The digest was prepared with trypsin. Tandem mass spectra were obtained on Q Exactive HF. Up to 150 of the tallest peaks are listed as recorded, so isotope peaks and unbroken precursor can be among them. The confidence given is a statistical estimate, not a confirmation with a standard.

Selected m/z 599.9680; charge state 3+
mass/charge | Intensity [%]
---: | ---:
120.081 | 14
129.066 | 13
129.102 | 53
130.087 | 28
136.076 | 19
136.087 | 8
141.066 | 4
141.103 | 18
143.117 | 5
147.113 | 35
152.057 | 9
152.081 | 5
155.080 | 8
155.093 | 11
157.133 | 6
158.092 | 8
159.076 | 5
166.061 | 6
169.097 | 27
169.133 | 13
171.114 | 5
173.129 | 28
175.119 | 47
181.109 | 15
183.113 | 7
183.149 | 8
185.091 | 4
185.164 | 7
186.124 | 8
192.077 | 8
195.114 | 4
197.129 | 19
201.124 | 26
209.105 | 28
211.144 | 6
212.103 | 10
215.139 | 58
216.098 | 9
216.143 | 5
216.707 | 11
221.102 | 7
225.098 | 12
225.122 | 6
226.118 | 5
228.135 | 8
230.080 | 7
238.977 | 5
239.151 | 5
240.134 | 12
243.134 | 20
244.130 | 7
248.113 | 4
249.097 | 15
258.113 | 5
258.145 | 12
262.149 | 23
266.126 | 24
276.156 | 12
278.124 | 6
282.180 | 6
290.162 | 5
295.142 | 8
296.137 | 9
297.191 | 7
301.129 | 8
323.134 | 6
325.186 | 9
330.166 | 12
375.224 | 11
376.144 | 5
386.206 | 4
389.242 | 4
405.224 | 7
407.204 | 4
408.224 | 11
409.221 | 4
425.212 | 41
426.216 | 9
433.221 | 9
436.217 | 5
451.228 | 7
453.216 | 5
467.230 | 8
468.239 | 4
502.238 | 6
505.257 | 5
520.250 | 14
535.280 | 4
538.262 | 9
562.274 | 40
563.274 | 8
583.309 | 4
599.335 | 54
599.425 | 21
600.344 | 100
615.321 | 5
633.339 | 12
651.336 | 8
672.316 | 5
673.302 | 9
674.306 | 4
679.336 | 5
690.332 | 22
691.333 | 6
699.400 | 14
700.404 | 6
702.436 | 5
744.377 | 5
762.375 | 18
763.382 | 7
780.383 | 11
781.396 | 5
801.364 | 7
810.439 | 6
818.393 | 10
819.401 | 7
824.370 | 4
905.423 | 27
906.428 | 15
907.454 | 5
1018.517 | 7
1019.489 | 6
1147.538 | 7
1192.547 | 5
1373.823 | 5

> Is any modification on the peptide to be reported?
No, there is none to report.

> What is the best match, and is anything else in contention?
EIAHSLEISQQHYSR
ID confidence: 99%

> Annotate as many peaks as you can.
imm. Y at 136.076 | y1-NH3 at 158.092 | y1 at 175.119 | a2 at 215.139 | a2 iso1 at 216.143 | b2-H2O at 225.122 | b4^2 at 226.118 | b2 at 243.134 | y2 at 262.149 | AHS-H2O internal at 278.124 | AHS internal at 296.137 | SLE internal at 330.166 | y3-H2O at 407.204 | IAHS internal at 409.221 | y3 at 425.212 | y3 iso1 at 426.216 | b4-H2O at 433.221 | b4 at 451.228 | y7^2 at 453.216 | b5-H2O at 520.250 | b5 at 538.262 | y4 at 562.274 | y4 iso1 at 563.274 | b6-H2O at 633.339 | b6 at 651.336 | y5-H2O at 672.316 | y5-NH3 at 673.302 | y5-NH3 iso1 at 674.306 | y5 at 690.332 | y5 iso1 at 691.333 | b7-H2O at 762.375 | b7-H2O iso1 at 763.382 | b7 at 780.383 | y6-NH3 at 801.364 | y6 at 818.393 | y6 iso1 at 819.401 | y7 at 905.423 | y7 iso1 at 906.428 | y8 at 1018.517 | y9 at 1147.538